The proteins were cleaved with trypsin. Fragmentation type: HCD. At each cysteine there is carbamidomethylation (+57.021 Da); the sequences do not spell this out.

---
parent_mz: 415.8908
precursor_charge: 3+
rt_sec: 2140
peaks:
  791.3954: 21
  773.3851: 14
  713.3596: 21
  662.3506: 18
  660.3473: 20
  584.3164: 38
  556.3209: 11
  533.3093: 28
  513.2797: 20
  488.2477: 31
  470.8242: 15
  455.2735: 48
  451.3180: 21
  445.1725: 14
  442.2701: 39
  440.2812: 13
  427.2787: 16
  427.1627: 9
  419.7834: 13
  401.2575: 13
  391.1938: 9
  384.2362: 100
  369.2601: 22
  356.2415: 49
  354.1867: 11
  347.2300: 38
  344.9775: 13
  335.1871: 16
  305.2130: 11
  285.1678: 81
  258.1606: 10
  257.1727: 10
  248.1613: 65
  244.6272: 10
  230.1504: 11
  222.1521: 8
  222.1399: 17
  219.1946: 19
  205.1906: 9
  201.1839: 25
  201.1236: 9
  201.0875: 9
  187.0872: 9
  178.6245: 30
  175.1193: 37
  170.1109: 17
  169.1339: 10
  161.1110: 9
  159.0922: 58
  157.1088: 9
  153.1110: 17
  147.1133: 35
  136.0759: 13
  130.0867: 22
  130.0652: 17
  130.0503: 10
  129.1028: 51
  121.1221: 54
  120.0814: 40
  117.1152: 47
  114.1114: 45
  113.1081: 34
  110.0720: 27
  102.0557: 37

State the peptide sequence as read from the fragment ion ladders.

Neutral precursor mass: 1244.651 Da, from m/z 415.8908 at charge 3+.

y ladder, read from the C-terminal end, beginning with water plus a proton (19.018):
y1 147.1133: +128.0955 = K
y2 248.1613: +101.0480 = T
y3 347.2300: +99.0687 = V
y4 533.3093: +186.0793 = W
y5 662.3506: +129.0413 = E
y6 791.3954: +129.0448 = E
Remainder from the last y ion to MH+: 454.26 = an unread stretch

b ions: N-terminus first, starting mass one proton (1.007):
b2 285.1678: +284.1605 = tentatively Q + R, order unknown
b3 384.2362: +99.0684 = V
b4 455.2735: +71.0373 = A
b5 584.3164: +129.0429 = E
b6 713.3596: +129.0432 = E

So far the sequence reads <284.1605>VAEEWVTK, with masses in place of the unread parts.

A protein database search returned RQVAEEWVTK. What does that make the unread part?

RQ accounts for the 284.1605 gap (calc. 284.160).
The peptide's calculated mass is 1244.651 Da.

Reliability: very high
Peak assignments: [(102.0557, "imm E"), (129.1028, "y1-H2O"), (130.0867, "y1-NH3"), (147.1133, "y1"), (159.0922, "imm W"), (201.0875, "int(AE)"), (201.1236, "int(VT)"), (230.1504, "y2-H2O"), (248.1613, "y2"), (257.1727, "a2"), (285.1678, "b2"), (347.2300, "y3"), (356.2415, "a3"), (384.2362, "b3"), (427.1627, "int(EEW-H2O)"), (427.2787, "a4"), (445.1725, "int(EEW)"), (455.2735, "b4"), (533.3093, "y4"), (556.3209, "a5"), (584.3164, "b5"), (662.3506, "y5"), (713.3596, "b6"), (773.3851, "y6-H2O"), (791.3954, "y6")]